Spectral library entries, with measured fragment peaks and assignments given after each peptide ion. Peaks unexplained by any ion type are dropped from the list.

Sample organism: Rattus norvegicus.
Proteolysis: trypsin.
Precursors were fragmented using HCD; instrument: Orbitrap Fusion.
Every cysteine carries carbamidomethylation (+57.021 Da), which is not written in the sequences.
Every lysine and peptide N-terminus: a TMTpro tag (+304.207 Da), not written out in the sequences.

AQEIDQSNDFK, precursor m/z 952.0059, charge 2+
244.093(7) [internal DQ]
258.108(7) [internal QE]
305.214(93) [cleaved tag]
348.256(48) [a1]
376.251(100) [b1]
451.319(100) [y1]
476.315(15) [a2]
504.309(60) [b2]
598.387(96) [y2]
605.357(23) [a3]
633.352(86) [b3]
713.414(20) [y3]
718.440(13) [a4]
746.436(38) [b4]
827.455(12) [y4]
861.462(60) [b5]
914.490(24) [y5]
943.499(11) [precursor-NH3^2]
943.995(15) [precursor-NH3^2 13C]
989.520(20) [b6]
990.523(20) [b6 13C]
1025.522(14) [y6-NH3]
1026.523(17) [y6-NH3 13C]
1042.549(9) [y6]
1076.554(10) [b7]
1157.573(15) [y7]
1158.576(21) [y7 13C]
1305.623(15) [b9]
Match confidence: 99%

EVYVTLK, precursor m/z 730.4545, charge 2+
136.075(9) [imm. Y]
305.214(61) [cleaved tag]
406.262(14) [a1]
434.257(58) [b1]
451.319(100) [y1]
533.325(29) [b2]
564.404(15) [y2]
665.451(19) [y3]
696.388(23) [b3]
795.457(11) [b4]
896.503(11) [b5]
897.506(11) [b5 13C]
Match confidence: 99%

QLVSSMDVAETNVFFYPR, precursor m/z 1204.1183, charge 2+
120.081(17) [imm. F]
136.076(9) [imm. Y]
158.092(7) [y1-NH3]
175.119(25) [y1]
216.098(6) [internal TN]
255.145(21) [y2-NH3]
272.172(17) [y2]
305.214(43) [cleaved tag]
405.278(19) [a1]
418.209(7) [y3-NH3]
421.138(7) [internal SSMD]
433.273(100) [b1]
435.234(7) [y3]
518.362(12) [a2]
546.356(55) [b2]
617.430(8) [a3]
645.425(39) [b3]
729.370(5) [y5]
732.457(8) [b4]
1043.532(9) [y8]
1044.534(9) [y8 13C]
1065.555(13) [b7]
1164.622(6) [b8]
1243.607(8) [y10]
1342.678(19) [y11]
1343.680(24) [y11 13C]
Match confidence: 99%

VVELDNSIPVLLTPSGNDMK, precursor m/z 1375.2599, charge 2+
169.133(14) [internal PV-CO]
197.128(16) [internal PV]
305.214(69) [cleaved tag]
310.212(19) [internal IPV]
376.288(43) [a1]
404.283(100) [b1]
451.320(87) [y1]
475.357(7) [a2]
503.351(49) [b2]
582.360(35) [y2]
632.393(47) [b3]
697.385(7) [y3]
745.478(20) [b4]
860.505(32) [b5]
974.547(17) [b6]
975.549(21) [b6 13C]
1033.584(8) [a7]
1043.568(19) [b7-H2O]
1044.570(20) [b7-H2O 13C]
1052.535(49) [y7]
1061.580(24) [b7]
1062.582(27) [b7 13C]
1146.663(7) [a8]
1153.583(14) [y8]
1156.652(12) [b8-H2O]
1157.651(15) [b8-H2O 13C]
1174.663(13) [b8]
1175.663(17) [b8 13C]
Match confidence: 90%

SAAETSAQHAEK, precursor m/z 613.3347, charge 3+
181.108(11) [internal HA-CO]
209.103(21) [internal HA]
266.125(5) [internal QH]
305.214(20) [cleaved tag]
337.162(6) [internal AQH]
385.727(8) [y4-H2O^2]
392.246(20) [b1]
394.733(46) [y4^2]
449.757(11) [y5-H2O^2]
450.249(8) [y5-NH3^2]
451.320(66) [y1]
463.283(28) [b2]
534.320(47) [b3]
562.352(12) [y2-H2O]
580.362(82) [y2]
594.302(14) [b9^2]
607.657(7) [precursor-NH3^3]
629.821(12) [b10^2]
635.368(5) [a4]
651.399(100) [y3]
663.363(52) [b4]
694.342(9) [b11^2]
746.400(9) [b5-H2O]
764.411(27) [b5]
788.458(41) [y4]
823.447(7) [a6]
833.431(27) [b6-H2O]
851.442(31) [b6]
894.483(8) [a7]
899.488(7) [y5-NH3]
904.469(16) [b7-H2O]
922.479(34) [b7]
1022.542(9) [a8]
1050.537(55) [b8]
Match confidence: 99%

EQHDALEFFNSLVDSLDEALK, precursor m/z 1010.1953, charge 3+
120.081(11) [imm. F]
243.133(6) [internal LE]
262.118(5) [internal FN]
305.214(12) [cleaved tag]
350.190(5) [b3^2]
407.704(33) [b4^2]
409.189(5) [internal FFN]
434.257(17) [b1]
443.223(87) [b5^2]
451.320(65) [y1]
499.765(29) [b6^2]
562.316(13) [b2]
564.286(100) [b7^2]
564.404(35) [y2]
635.441(27) [y3]
637.820(43) [b8^2]
638.321(44) [b8^2 13C]
699.376(6) [b3]
711.354(10) [b9^2]
711.856(15) [b9^2 13C]
746.472(7) [y4-H2O]
764.483(13) [y4]
802.886(24) [b11-H2O^2]
811.892(12) [b11^2]
812.393(17) [b11^2 13C]
814.400(24) [b4]
859.426(5) [b12-H2O^2]
859.926(7) [b12-NH3^2]
879.510(19) [y5]
885.438(14) [b5]
998.520(16) [b6]
1079.625(9) [y7]
1080.629(9) [y7 13C]
1127.564(14) [b7]
1128.568(17) [b7 13C]
1194.656(6) [y8]
1274.632(6) [b8]
1293.719(6) [y9]
1294.721(8) [y9 13C]
1622.788(6) [b11]
Match confidence: 99%